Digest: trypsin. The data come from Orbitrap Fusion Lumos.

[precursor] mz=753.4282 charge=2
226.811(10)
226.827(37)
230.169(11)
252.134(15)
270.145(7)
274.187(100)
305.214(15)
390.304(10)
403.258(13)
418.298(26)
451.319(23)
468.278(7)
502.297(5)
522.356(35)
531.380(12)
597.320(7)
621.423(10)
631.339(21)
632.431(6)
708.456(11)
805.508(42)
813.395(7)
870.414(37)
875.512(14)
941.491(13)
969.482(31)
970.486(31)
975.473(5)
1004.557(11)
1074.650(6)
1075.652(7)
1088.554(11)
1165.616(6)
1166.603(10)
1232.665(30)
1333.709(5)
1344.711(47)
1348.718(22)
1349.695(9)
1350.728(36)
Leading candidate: (tmtpro)-ILTQDEIDVR
Probability correct: 0.99
Modifications: a TMTpro tag on the N-terminus | Chemical formula: C59[13C]7H113N15[15N]2O22 | Theoretical neutral mass: 1504.8422 Da | Mass error: -0.2 ppm | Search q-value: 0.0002 | Neutral mass: 1504.842 Da
Assigned peaks: 274.187 = y2, 1232.665 = b8, 418.298 = b1, 631.339 = y5, 305.214 = tag ion, 875.512 = b5, 531.380 = b2, 1004.557 = b6, 1088.554 = y9, 390.304 = a1, 632.431 = b3, 975.473 = y8, 502.297 = y4